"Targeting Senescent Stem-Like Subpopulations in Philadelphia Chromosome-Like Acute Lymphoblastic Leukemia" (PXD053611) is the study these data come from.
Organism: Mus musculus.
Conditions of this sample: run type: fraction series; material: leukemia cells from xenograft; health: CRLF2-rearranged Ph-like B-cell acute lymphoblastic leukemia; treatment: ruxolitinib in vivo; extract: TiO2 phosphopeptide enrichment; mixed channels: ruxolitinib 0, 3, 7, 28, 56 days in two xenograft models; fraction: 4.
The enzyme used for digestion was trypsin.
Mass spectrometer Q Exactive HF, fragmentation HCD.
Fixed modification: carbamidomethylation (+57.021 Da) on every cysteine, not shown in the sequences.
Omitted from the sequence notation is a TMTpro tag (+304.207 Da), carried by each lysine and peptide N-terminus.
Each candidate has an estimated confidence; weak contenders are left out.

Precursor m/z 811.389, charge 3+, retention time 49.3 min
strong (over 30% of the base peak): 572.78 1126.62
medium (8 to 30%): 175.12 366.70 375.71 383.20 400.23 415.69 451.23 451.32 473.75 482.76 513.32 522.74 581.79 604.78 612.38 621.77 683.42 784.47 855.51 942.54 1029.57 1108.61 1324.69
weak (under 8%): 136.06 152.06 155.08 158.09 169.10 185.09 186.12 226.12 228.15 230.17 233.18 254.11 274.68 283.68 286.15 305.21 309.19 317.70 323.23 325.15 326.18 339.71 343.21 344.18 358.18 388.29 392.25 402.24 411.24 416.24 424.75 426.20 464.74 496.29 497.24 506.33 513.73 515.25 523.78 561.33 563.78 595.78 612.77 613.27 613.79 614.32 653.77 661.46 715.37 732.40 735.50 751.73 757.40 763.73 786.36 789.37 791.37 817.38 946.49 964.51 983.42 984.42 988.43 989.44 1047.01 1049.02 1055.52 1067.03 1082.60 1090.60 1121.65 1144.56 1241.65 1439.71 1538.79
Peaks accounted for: 1126.62 = y12 | 366.70 = b4-H3PO4++ | 473.75 = b6-H3PO4++ | 522.74 = b6++ | 415.69 = b4++ | 175.12 = y1 | 1108.61 = y12-H2O | 604.78 = b8-H3PO4++ | 1029.57 = y11 | 1324.69 = y14-CH4SO | 309.19 = b3-H3PO4++ | 305.21 = tag ion | 274.68 = b2++ | 653.77 = b8++ | 392.25 = b1 | 358.18 = b3++ | 1241.65 = y13 | 732.40 = b4-H3PO4 | 1538.79 = y16-CH4SO | 946.49 = b6-H3PO4 | 158.09 = y1-NH3 | 513.73 = b6-H2O++ | 1439.71 = y15-CH4SO | 416.24 = b5-H3PO4++
First choice: SRS[Phospho]DVDM[Oxidation]DPGSATAVLGPTR (prob. 0.95)
Mods: phosphorylation on S3 and oxidation on M7; Calculated mass: 2431.1375 Da; Intensity explained: 39%; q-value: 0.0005; Precursor neutral mass: 2431.145 Da; Order taken from the database: V5-D6, G10-T19